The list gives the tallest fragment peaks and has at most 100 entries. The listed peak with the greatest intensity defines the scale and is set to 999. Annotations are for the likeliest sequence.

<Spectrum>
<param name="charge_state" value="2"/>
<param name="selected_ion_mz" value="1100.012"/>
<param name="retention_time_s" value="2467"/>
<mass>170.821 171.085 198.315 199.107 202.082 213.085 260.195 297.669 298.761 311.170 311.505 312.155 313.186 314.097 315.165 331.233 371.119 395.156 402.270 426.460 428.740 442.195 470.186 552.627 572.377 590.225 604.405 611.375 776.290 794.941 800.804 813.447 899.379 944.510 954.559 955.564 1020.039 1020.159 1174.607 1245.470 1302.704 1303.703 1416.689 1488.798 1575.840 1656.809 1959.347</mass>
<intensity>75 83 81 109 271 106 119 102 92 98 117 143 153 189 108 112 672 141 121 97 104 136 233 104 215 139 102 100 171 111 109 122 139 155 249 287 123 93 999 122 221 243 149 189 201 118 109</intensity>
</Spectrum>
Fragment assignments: 260.195 -> y2 | 312.155 -> internal-PDV | 313.186 -> internal-AGLA | 314.097 -> b3 | 315.165 -> internal-ADK | 331.233 -> y3 | 371.119 -> b4 | 402.270 -> y4 | 442.195 -> a5 | 470.186 -> b5 | 572.377 -> y6 | 899.379 -> b9 | 954.559 -> y10 | 955.564 -> y10 M+1 | 1245.470 -> b12
Peptide call: (+26.02)-DGDGVADKDDAC(+57.02)PDVAGLAALK
How sure: low
Measured neutral mass: 2198.009 Da

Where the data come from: Species sampled: Flavobacterium johnsoniae UW101. Cells fractionated into membrane, soluble and culture fluid; SDS-PAGE, 12 gel bands excised, in-gel trypsin digestion; label-free LC-MS/MS on Orbitrap Fusion Lumos. Experimental condition: strain: UW101; extract: SDS-PAGE gel bands, trypsin digest. The protease used was trypsin. Instrument used: Orbitrap Fusion Lumos.